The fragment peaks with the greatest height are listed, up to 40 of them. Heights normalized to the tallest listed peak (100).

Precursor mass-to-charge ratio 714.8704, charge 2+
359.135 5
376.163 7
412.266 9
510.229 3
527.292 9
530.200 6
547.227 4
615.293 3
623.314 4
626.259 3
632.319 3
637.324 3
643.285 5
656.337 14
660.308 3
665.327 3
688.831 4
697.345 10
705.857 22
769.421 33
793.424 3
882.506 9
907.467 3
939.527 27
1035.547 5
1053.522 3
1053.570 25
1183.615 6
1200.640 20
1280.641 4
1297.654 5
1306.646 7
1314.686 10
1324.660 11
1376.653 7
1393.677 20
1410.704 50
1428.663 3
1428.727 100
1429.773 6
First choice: NNFNGIIEDHKK
Certainty: almost certain, 99%
Elemental formula: C62H97N19O20
Calculated monoisotopic mass: 1427.7157 Da
Matched intensity: 68%
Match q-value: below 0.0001
Observed mass: 1427.726 Da
Matched peaks:
1428.727: prec
769.421: y6
939.527: y8
1053.570: y9
705.857: prec-H2O 2+
1200.640: y10
656.337: y5
1314.686: y11
412.266: y3
527.292: y4
882.506: y7
376.163: b3
530.200: b5-NH3
1183.615: y10-NH3
359.135: b3-NH3
1297.654: y11-NH3
643.285: b6-NH3
547.227: b5
660.308: b6
510.229: EDHK internal
632.319: a6

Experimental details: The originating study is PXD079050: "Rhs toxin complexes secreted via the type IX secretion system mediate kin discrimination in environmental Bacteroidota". The biological source of the sample is Chryseobacterium nematophagum. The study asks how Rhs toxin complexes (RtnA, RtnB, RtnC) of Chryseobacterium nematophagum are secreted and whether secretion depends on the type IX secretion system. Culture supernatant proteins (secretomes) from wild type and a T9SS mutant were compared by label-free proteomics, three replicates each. The sample: material: culture supernatant (secreted proteins); time: overnight culture; extract: TCA precipitation. Proteins were proteolysed with trypsin. The mass spectrometer was timsTOF HT.